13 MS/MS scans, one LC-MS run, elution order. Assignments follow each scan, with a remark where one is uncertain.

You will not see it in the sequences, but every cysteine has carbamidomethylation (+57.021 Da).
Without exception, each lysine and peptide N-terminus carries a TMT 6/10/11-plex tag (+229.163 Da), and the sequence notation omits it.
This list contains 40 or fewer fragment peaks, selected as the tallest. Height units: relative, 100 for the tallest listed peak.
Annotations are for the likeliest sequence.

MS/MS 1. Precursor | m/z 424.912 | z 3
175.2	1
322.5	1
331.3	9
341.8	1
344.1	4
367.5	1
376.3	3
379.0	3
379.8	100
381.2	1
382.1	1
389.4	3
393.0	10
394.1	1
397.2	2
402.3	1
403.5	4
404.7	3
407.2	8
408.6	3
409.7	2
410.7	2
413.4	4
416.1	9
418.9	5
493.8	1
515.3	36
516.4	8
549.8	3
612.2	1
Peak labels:
  379.8 b4^2+
  515.3 y5
  516.4 y5 isotope
  549.8 b8^2+
  408.6 b5^2+
First choice: QREN[Deamidated]GVALR [fair, 80%]; something else [speculative, 20%]
Neutral mass: 1271.714 Da

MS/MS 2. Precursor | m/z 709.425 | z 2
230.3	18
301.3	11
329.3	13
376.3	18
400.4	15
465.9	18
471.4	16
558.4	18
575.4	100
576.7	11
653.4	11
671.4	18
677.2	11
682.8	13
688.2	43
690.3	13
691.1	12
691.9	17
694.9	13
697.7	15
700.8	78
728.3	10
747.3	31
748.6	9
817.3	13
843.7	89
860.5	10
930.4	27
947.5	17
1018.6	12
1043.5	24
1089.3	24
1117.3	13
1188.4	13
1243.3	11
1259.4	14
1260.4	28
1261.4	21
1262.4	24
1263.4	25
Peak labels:
  575.4 y3
  843.7 b7
  700.8 prec-H2O^2+
  747.3 y5
  930.4 y7-NH3
  558.4 b4
  671.4 b5
  376.3 y1
  947.5 y7
  471.4 b3
  400.4 b2
  329.3 b1
  690.3 y4
  1018.6 y8
  301.3 a1
  653.4 b5-H2O
  860.5 y6
  728.3 b6
First choice: VAASIGN[Deamidated]AQK [firm, 99%]
Chemical formula: C56[13C]8H110N14[15N]2O19 | Calculated monoisotopic mass: 1416.8342 Da | From protein: PDZ and LIM domain protein 1 (PDLIM1, O00151) | Protein positions: 247-256 | Neutral mass: 1416.835 Da

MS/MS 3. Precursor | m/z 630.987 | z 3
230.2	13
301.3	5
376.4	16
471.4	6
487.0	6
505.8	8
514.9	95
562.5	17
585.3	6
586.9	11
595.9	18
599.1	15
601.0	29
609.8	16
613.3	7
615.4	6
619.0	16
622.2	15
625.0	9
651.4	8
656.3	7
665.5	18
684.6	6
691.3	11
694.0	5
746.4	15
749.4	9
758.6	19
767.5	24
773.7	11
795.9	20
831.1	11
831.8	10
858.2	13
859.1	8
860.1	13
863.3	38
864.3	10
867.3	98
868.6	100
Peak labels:
  514.9 y7^2+
  863.3 b6
  601.0 b9^2+
  795.9 y12^2+
  758.6 b12^2+
  665.5 b10^2+
  562.5 y3
  376.4 y1
  746.4 y11^2+
  691.3 y4
  864.3 b6 isotope
  625.0 prec-H2O^3+
  749.4 b12-H2O^2+
  656.3 b10-H2O^2+
  585.3 b4
  301.3 b1
  694.0 b11^2+
First choice: AVANYDSVEEGEK, carrying a sodium ion in place of a proton (+21.982 Da) at an undetermined site [good, 90%]
From protein: Peroxisomal multifunctional enzyme type 2 (HSD17B4, P51659) | Protein positions: 69-81 | Neutral mass: 1889.939 Da

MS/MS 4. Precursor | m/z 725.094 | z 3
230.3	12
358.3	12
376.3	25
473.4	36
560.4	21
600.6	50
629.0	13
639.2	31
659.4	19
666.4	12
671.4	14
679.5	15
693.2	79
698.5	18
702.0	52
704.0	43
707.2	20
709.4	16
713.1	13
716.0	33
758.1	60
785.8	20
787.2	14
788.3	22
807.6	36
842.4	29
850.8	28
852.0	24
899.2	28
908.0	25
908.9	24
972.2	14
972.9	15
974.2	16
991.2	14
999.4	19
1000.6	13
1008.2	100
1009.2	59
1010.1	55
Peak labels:
  693.2 b8^2+
  758.1 b9^2+
  600.6 b6^2+
  807.6 b10^2+
  473.4 y2
  842.4 b5
  376.3 y1
  560.4 y3
  659.4 y4
  629.0 b7^2+
  358.3 b1 or y1-H2O
  666.4 y8^2+
First choice: QIEELKGQ[Deamidated]EVSPK [firm, 98%]
Chemical formula: C88[13C]12H168N19[15N]3O30 | Calculated monoisotopic mass: 2172.2610 Da | From protein: Ubiquitin carboxyl-terminal hydrolase isozyme L1 (UCHL1, P09936) | Protein positions: 66-78 | Neutral mass: 2172.260 Da

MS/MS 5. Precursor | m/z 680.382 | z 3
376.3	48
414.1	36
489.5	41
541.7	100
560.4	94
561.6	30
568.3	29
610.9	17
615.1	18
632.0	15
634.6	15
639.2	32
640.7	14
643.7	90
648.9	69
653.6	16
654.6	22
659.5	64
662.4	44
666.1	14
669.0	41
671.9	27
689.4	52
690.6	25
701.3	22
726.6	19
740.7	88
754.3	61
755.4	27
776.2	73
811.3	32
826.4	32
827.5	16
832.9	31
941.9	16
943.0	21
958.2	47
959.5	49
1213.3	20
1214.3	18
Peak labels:
  541.7 y8^2+
  560.4 y3
  643.7 y10^2+
  740.7 b13^2+
  776.2 b14^2+
  754.3 b6
  689.4 y4
  376.3 y1
  489.5 y2
  639.2 b5
  811.3 b7
  826.4 y5
  832.9 b15^2+
  561.6 y3 isotope
  568.3 b4
  755.4 b6 isotope
  690.6 y4 isotope
  701.3 y11^2+
  1213.3 b11
  615.1 y9^2+
  1214.3 b11 isotope
  827.5 y5 isotope
  634.6 y10-H2O^2+
First choice: GPALAN[Deamidated]GFPSAHEALK [firm, 98%]
Chemical formula: C87[13C]8H149N21[15N]2O26 | Calculated monoisotopic mass: 2038.1253 Da | From protein: Proline and serine-rich protein 2 (PROSER2, Q86WR7) | Protein positions: 338-353 | Neutral mass: 2038.124 Da

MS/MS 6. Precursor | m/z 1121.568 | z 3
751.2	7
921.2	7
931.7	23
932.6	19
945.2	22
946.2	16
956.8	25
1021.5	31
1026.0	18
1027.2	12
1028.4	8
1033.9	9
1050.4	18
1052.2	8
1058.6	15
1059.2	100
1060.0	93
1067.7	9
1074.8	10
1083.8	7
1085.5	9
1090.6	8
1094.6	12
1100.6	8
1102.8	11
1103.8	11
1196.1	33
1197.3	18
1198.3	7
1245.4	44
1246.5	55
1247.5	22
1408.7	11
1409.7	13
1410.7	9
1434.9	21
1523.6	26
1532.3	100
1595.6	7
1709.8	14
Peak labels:
  1059.2 y19^2+
  1245.4 b11
  1196.1 y22^2+
  1021.5 y29^3+
  1523.6 y13
  956.8 y27^3+
  1434.9 y27^2+
  1050.4 y19-H2O^2+
  1197.3 y10
  1026.0 b19^2+
  1709.8 y15
  1409.7 y12
  1102.8 b21-H2O^2+
  1410.7 y12 isotope
  1083.8 b20^2+
  1198.3 y10 isotope
First choice: APPPPPVSSGEPPTLGENPDGLSQEQ[Deamidated]LEHR [speculative, 30%]; APPPPPVSSGEPPTLGENPDGLSQ[Deamidated]EQLEHR [speculative, 30%]; APPPPPVSSGEPPTLGENPDGLSQEQLEHR isolated at M+1 [speculative, 20%]; something else [speculative, 20%]
From protein: B-cell CLL/lymphoma 9 protein (BCL9, O00512) | Protein positions: 330-359 | Neutral mass: 3361.682 Da

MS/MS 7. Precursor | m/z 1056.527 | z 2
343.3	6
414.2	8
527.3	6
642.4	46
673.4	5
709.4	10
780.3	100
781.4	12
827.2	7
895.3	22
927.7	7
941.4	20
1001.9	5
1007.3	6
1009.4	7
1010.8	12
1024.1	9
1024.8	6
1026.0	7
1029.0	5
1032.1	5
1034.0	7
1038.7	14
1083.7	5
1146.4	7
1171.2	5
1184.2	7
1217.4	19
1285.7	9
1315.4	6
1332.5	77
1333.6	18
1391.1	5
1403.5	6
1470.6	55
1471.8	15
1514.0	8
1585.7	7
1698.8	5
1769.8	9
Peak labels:
  780.3 y6
  1332.5 b10
  1470.6 y12
  642.4 b4
  895.3 y7
  941.4 b7
  1333.6 b10 isotope
  1471.8 y12 isotope
  781.4 y6 isotope
  709.4 y5
  1285.7 y10
  1769.8 y15
  414.2 b2
  1585.7 y13
  1403.5 b11
  527.3 b3
  343.3 b1
  1698.8 y14
First choice: LALDGQNIYN[Deamidated]ACCTLR [firm, 99%]
Chemical formula: C86[13C]4H147N24[15N]O29S2 | Calculated monoisotopic mass: 2111.0343 Da | From protein: Polypyrimidine tract-binding protein 2 (PTBP2, Q9UKA9) | Protein positions: 236-251 | Neutral mass: 2111.039 Da

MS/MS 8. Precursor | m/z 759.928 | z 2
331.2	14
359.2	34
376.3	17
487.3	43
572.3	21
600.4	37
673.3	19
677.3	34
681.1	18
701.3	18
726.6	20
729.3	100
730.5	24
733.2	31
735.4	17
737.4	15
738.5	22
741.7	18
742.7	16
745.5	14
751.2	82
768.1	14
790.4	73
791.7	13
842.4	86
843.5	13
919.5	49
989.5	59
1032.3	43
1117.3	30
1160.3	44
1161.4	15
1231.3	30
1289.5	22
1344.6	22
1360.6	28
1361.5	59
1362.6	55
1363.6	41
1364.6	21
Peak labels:
  729.3 b4
  842.4 b5
  751.2 prec-H2O^2+
  790.4 y6
  989.5 b6
  919.5 y7
  1160.3 y9
  1032.3 y8
  487.3 b2
  600.4 b3
  677.3 y5
  359.2 b1
  1231.3 b8
  1117.3 b7
  1344.6 b9
  572.3 a3
  701.3 a4
  1161.4 y9 isotope
  331.2 a1
  843.5 b5 isotope
First choice: EQLELFQNIR [firm, 99%]
Chemical formula: C65[13C]4H112N17[15N]O20 | Calculated monoisotopic mass: 1517.8405 Da | From protein: GTP-binding protein 4 (GTPBP4, Q9BZE4) | Protein positions: 267-276 | Neutral mass: 1517.841 Da

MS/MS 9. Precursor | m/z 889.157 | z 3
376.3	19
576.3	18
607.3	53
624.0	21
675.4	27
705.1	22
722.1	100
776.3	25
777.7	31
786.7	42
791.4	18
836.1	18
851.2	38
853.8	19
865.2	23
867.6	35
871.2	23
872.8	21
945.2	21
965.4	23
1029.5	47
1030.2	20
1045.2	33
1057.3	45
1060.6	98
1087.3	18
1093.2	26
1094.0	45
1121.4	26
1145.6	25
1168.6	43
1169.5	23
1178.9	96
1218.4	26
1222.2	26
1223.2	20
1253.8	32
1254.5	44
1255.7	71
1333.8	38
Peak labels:
  722.1 y9^2+
  607.3 b3
  1029.5 y14^2+
  1168.6 y16^2+
  786.7 y10^2+
  851.2 y11^2+
  1045.2 b14^2+
  1093.2 b7
  1222.2 b8
  776.3 y5
  965.4 y13^2+
  865.2 b5
  705.1 y4
  624.0 y7^2+
  945.2 b12^2+
  1223.2 b8 isotope
  376.3 y1
  1087.3 y15^2+
  576.3 y3
First choice: VYDEEVEEPVLKAEAEK isolated at M+1 [firm, 99%]
Chemical formula: C111[13C]12H197N22[15N]3O39 | Calculated monoisotopic mass: 2663.4514 Da | Neutral mass: 2664.449 Da (M+1 peak)

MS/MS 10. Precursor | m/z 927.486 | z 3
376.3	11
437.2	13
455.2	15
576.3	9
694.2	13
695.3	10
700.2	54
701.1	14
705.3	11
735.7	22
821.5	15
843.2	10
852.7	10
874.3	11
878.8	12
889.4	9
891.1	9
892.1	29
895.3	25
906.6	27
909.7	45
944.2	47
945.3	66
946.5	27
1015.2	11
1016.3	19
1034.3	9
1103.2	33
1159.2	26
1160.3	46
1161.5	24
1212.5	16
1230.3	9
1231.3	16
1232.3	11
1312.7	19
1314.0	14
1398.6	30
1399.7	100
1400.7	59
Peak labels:
  1103.2 b20^2+
  892.1 b16^2+
  906.6 y16^2+
  1212.5 y22^2+
  821.5 y14^2+
  376.3 y1
  576.3 y3
  1034.3 y19^2+ or b19^2+
First choice: QVQEAIAGISNAAQATSPTDEAK plus a sodium ion in place of a proton (+21.982 Da), site not determined [tentative, 40%]; something else [tentative, 60%]
Neutral mass: 2779.436 Da

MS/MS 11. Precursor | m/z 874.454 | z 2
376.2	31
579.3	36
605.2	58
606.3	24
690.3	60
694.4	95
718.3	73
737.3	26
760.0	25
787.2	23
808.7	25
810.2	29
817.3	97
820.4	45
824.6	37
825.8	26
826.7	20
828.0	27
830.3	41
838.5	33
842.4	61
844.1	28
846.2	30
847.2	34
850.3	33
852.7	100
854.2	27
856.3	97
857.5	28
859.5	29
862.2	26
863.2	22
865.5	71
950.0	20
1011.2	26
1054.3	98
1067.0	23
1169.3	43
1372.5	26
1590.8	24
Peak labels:
  1054.3 y7
  694.4 b4
  865.5 prec-H2O^2+
  1169.3 y8
  579.3 b3
  850.3 y5
  376.2 y1
  1011.2 b7
  1372.5 b10
  737.3 y4
First choice: FSDN[Deamidated]GFLMTEK [firm, 99%]
Chemical formula: C73[13C]8H124N14[15N]2O24S | Calculated monoisotopic mass: 1746.8904 Da | From protein: Beta-mannosidase (MANBA, O00462) | Protein positions: 839-849 | Neutral mass: 1746.893 Da

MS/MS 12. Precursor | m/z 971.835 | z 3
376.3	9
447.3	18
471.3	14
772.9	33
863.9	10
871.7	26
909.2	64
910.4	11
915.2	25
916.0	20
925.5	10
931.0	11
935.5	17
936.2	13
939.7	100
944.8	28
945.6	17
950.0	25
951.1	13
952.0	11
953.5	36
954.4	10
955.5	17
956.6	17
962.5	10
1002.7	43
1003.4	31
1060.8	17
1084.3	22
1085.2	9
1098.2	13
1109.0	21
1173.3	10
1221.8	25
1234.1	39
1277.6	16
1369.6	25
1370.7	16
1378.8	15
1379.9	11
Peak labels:
  909.2 y6
  1002.7 b13^2+
  1234.1 b17^2+
  772.9 y9^2+
  1221.8 y17^2+
  915.2 y12^2+
  1369.6 b10
  1084.3 b7
  447.3 y2
  1370.7 b10 isotope
  471.3 b2
  863.9 b11^2+
  1173.3 y16^2+
  376.3 y1
  1085.2 b7 isotope
First choice: LQPTWNDLGDKYN[Deamidated]SMEDAK [good, 85%]; something else [speculative, 15%]
Chemical formula: C120[13C]12H204N27[15N]3O41S | Calculated monoisotopic mass: 2912.4835 Da | From protein: Thioredoxin domain-containing protein 5 (TXNDC5, Q8NBS9) | Protein positions: 95-113 | Neutral mass: 2912.483 Da

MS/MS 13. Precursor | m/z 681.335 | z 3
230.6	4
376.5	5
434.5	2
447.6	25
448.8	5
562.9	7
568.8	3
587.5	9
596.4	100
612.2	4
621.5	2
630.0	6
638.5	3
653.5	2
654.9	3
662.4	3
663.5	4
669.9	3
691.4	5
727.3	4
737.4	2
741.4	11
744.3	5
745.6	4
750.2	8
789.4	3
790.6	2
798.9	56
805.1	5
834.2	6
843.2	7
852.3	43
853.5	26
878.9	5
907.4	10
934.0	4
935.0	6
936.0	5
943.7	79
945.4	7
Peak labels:
  852.3 b6
  447.6 y2
  376.5 y1
  805.1 y12^2+
  691.4 y4
  448.8 y2 isotope
  638.5 b4
  737.4 b5
  653.5 y9^2+
  434.5 b2
First choice: GFGFVDFNSEEDAK plus a sodium ion in place of a proton (+21.982 Da), site not determined [good, 90%]
From protein: Nucleolin (NCL, P19338) | Protein positions: 611-624 | Neutral mass: 2040.983 Da

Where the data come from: Sample species: Homo sapiens. The sample: run type: fraction series; material: hiPSC-derived pancreatic endocrine cells and adult pancreatic islets (mixed in TMT pool); extract: basic pH reversed-phase peptide fraction. The protease used was trypsin. The fragmentation method was CID, and the measurements were made on Orbitrap Fusion. The fragment scans are low resolution (about ±0.5 m/z).